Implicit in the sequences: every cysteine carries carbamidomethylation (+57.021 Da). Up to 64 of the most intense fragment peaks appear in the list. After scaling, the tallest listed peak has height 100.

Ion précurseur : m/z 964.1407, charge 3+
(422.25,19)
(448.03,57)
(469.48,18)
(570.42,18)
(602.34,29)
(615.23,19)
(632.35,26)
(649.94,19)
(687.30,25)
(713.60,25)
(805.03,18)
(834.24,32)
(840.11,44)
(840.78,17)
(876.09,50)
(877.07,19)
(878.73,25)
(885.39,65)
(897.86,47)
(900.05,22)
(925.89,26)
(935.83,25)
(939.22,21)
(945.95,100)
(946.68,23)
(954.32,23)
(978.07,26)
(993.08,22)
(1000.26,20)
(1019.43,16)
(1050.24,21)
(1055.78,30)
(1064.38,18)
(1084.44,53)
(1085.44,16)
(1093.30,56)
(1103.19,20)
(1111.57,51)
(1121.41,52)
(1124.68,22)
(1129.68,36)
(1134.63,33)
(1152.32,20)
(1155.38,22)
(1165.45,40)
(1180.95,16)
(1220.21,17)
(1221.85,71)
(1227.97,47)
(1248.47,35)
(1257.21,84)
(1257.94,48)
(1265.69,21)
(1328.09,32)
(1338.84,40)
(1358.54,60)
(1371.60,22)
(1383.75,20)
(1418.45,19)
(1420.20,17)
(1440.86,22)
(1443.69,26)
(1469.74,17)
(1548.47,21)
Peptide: NLHLNIPIM(+15.99)SASM(+15.99)DTVTDAAMAIAMAR
Confidence: high, 90%
Chemical formula: C120H204N34O40S4 | Monoisotopic mass: 2889.3857 Da | Precursor mass error: +5.0 ppm | Matched intensity: 35% | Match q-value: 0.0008 | Source protein: Inosine-5'-monophosphate dehydrogenase (guaB, A0A2T5IIF9) | Protein positions: 41-67 | Observed mass: 2889.400 Da | Residues the ladder does not order: N1-I6, P7-V16, D18-A19, M25-A26
Peak assignments: 448.03 is y(4); 615.23 is y(6)-NH3; 632.35 is y(6); 687.30 is b(6)-H2O; 834.24 is y(8); 885.39 is b(16)^2; 935.83 is b(17)^2; 1064.38 is b(20)^2; 1093.30 is y(21)^2; 1121.41 is y(11); 1129.68 is b(21)^2; 1165.45 is b(22)^2; 1221.85 is b(23)^2; 1248.47 is b(24)-H2O^2; 1257.21 is b(24)^2; 1358.54 is b(26)^2

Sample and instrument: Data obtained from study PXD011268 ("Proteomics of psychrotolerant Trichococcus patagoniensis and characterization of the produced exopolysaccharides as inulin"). The sample was prepared from Trichococcus patagoniensis. Conditions of this sample: strain: DSM 18806T; material: cells; treatment: growth at 30 °C; extract: French press lysate, in-gel tryptic digest; fraction: gel slice b. Proteolysis: trypsin. The peptide ions were fragmented by CID; the mass spectrometer was LTQ Orbitrap. Expect fragment mass errors of up to 0.5 m/z.